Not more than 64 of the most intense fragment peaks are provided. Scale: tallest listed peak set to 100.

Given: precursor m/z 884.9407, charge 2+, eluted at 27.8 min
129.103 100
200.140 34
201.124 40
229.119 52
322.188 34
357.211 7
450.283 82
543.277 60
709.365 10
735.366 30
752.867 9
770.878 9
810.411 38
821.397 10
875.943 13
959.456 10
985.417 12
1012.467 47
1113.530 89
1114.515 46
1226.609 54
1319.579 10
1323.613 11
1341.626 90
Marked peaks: y1-18 = 129.103, int. AK = 200.140, a2 = 201.124, b2 = 229.119, int. KDI = 357.211, y3 = 450.283, b5 = 543.277, y6 = 709.365, y13^2 = 735.366, y14^2 = 770.878, y7 = 810.411, prec-18^2 = 875.943, b9 = 959.456, y9 = 1012.467, y10 = 1113.530, y11 = 1226.609, b13 = 1319.579, y12-18 = 1323.613, y12 = 1341.626
ID: DLAKDITSDTSGDFRK
Conf.: near certain
Calculated mass: 1767.8639 Da
Intensity explained: 88%
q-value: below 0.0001
From protein: Annexin A1 (Anxa1, P10107)
Species: Mus musculus
Observed mass: 1767.867 Da
Residues whose order the peaks leave open: D1-L2, S8-D9, S11-D13, F14-K16

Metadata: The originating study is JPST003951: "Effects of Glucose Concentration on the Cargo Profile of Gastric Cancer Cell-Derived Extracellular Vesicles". Sample source (organism): Mus musculus. Experimental condition: strain: GAN-KP gastric cancer cells; material: extracellular vesicles from conditioned medium. The enzyme used for digestion was trypsin. The peptides were measured on Q Exactive.